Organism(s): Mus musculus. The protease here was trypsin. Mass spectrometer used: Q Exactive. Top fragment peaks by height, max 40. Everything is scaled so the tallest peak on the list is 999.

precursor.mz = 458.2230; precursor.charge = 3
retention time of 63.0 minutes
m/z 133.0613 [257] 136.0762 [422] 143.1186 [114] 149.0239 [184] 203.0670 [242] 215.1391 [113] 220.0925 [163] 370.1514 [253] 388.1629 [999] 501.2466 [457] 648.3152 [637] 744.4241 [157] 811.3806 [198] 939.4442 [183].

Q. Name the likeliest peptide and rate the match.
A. SYHIFYQITSN
Reliability: 99%

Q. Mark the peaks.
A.
y_1 133.0613
y_2 220.0925
b_3 388.1629
b_4 501.2466
b_5 648.3152
b_6 811.3806
b_7 939.4442
y_2-NH3 203.0670
b_3-H2O 370.1514
int(IT) 215.1391
imm Y 136.0762

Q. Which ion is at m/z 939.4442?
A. m/z 939.4442: b_7, the first 7 residues (SYHIFYQ), charge 1+.

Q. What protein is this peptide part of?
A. Myosin-2 (Myh2, G3UW82), residues 285 to 295 (shared; other genes: 1).